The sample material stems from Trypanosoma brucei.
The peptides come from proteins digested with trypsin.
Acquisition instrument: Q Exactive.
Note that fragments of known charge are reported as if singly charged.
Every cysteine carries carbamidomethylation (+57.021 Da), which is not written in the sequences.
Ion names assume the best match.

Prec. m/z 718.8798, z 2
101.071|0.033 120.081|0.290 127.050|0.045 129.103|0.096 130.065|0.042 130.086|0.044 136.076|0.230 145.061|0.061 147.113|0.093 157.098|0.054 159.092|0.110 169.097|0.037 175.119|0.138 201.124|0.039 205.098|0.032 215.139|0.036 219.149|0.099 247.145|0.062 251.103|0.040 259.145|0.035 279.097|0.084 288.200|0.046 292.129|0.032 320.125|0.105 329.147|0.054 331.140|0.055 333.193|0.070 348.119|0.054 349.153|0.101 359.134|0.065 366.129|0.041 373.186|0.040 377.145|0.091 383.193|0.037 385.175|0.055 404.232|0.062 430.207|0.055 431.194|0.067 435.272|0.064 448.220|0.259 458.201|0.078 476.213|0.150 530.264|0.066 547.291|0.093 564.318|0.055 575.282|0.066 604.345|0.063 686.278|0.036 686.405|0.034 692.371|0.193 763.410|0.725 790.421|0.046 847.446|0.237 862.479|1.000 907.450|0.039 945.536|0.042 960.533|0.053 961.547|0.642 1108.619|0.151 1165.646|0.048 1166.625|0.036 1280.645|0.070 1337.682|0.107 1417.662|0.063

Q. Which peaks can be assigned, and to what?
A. 175.12 [y(1)+] | 288.20 [y(2)+] | 435.27 [y(3)+] | 564.32 [y(4)+] | 692.37 [y(5)+] | 763.41 [y(6)+] | 862.48 [y(7)+] | 961.55 [y(8)+] | 1108.62 [y(9)+] | 1165.65 [y(10)+] | 1280.65 [y(11)+] | 1337.68 [y(12)+] | 157.10 [b(2)+] | 329.15 [b(4)+] | 476.21 [b(5)+] | 575.28 [b(6)+] | 547.29 [y(4)-NH3+] | 458.20 [b(5)-H2O+] | 129.10 [a(2)+] | 448.22 [a(5)+] | 205.10 [GF internal] | 219.15 [FV-CO internal] | 247.15 [FV internal] | 320.13 [N[+0.9840]GF internal] | 377.15 [GN[+0.9840]GF internal] | 101.07 [Imm-Q] | 120.08 [Imm-F]

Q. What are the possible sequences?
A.
- VGN[+0.9840]GFVVAQEFLR	almost certain, 98%

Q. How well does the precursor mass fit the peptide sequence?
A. The theoretical m/z is 718.8803, which gives an error of -0.6 ppm.

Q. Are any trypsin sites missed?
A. None were missed.

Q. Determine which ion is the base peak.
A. m/z 862.479, ion y(7)+, the last 7 residues (VAQEFLR), charge 1+.

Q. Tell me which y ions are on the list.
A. y1, y2, y3, y4, y5, y6, y7, y8, y9, y10, y11 and y12.